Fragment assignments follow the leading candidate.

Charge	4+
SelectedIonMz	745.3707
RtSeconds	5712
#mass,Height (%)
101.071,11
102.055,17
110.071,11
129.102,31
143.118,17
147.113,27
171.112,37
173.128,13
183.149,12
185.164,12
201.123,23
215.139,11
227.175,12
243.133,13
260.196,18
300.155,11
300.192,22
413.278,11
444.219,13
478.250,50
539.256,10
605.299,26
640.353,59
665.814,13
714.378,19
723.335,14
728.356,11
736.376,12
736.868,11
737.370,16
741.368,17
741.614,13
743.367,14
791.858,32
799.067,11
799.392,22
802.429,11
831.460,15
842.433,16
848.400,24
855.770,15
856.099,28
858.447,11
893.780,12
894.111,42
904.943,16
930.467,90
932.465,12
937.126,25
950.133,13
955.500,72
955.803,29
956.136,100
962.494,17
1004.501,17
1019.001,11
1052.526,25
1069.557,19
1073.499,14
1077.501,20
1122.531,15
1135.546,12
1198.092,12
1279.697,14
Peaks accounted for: y1 +K 147.113, y2 +L 260.196, y7 831.460, y8 +M 962.494, y9 +C(cam) 1122.531, y11²⁺ +AH 665.814, y11³⁺ 444.219, y12²⁺ +D 723.335, y13²⁺ +H 791.858, y14²⁺ +I 848.400, y15²⁺ +L 904.943, y17²⁺ +DI 1019.001, y20²⁺ +TEK 1198.092, y20³⁺ 799.067, y22³⁺ +GI 855.770, y23³⁺ +N 893.780, y25³⁺ +GE 955.803, b2 +LG 171.112, b3 +E 300.155, y1-H2O 129.102, a2 143.118, immonium Q 101.071, immonium E 102.055, immonium H 110.071, y22³⁺ isotope 856.099
Match: LGENGITEKDILIHDAHC(cam)MDNTLQLK (0.99)
Modifications: carbamidomethylation on C18
Formula: C126H208N36O43S2
Mass error: -3.4 ppm
Explained intensity: 33%
Backbone bonds with an ion: 16 of 25
Observed mass: 2977.454 Da

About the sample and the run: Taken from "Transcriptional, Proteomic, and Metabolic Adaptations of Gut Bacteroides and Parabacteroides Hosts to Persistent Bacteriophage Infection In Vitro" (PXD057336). Protein cleavage by trypsin. The peptide ions were fragmented by HCD; the mass spectrometer was Orbitrap Exploris 480.